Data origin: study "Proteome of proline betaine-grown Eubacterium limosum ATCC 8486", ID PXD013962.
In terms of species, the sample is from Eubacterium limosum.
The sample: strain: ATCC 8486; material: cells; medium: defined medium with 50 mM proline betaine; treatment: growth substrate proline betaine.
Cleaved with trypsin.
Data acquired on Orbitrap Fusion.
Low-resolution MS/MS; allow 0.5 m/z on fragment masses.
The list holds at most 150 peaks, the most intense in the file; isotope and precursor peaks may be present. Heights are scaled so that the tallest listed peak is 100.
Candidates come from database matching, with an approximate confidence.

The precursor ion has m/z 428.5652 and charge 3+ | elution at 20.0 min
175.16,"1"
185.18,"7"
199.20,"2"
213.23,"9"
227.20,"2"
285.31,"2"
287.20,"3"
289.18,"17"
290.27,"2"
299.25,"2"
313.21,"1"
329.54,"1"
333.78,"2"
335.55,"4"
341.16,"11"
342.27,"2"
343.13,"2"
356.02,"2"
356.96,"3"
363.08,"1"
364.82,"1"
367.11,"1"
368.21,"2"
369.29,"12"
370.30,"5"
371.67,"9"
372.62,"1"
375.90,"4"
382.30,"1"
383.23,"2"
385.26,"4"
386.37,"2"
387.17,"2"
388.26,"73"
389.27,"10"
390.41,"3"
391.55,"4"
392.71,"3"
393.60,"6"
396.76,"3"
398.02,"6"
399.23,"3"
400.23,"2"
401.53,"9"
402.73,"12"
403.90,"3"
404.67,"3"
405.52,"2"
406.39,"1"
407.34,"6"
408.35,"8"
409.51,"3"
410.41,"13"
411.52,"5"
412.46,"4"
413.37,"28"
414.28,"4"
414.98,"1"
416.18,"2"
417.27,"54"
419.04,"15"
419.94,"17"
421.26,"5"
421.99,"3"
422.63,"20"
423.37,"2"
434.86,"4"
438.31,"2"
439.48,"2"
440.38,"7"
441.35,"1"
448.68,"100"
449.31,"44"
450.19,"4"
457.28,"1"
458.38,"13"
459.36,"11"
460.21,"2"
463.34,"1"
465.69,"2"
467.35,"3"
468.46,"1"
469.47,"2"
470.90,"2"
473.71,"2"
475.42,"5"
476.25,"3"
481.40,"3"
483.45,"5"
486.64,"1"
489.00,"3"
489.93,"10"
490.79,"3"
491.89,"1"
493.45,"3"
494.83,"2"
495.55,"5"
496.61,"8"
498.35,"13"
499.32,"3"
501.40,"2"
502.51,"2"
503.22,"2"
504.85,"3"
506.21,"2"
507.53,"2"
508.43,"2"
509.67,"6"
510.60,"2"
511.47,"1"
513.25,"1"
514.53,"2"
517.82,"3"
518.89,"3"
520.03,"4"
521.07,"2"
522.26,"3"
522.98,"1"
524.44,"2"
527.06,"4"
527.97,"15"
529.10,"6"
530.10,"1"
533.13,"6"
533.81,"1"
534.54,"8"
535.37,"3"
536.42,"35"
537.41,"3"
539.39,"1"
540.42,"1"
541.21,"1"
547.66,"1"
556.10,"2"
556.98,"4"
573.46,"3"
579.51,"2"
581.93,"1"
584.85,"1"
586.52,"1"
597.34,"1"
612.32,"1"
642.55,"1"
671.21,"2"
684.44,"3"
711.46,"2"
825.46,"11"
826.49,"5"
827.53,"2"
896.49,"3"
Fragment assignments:
ion	m/z
y2 +NR	289.18
y3 +V	388.26
y8++	401.53
y10++ +GG	458.38
y12++ +GV	536.42
b2 +VI	213.23
b4 +GV	369.29
b10	825.46
b10++	413.37
b11 +A	896.49
b11++	448.68
b12++ +V	498.35
prec-H2O+++	422.63
y3 M+1	389.27
b10 M+1	826.49
Candidate sequences:
#1 VIGVGGGGNNAVNR (almost certain, 99%)
Modifications: none | Theoretical neutral mass: 1282.6742 Da | Protein: Cell division protein FtsZ (ftsZ, A0AAC9QXG7) | Organism: Eubacterium limosum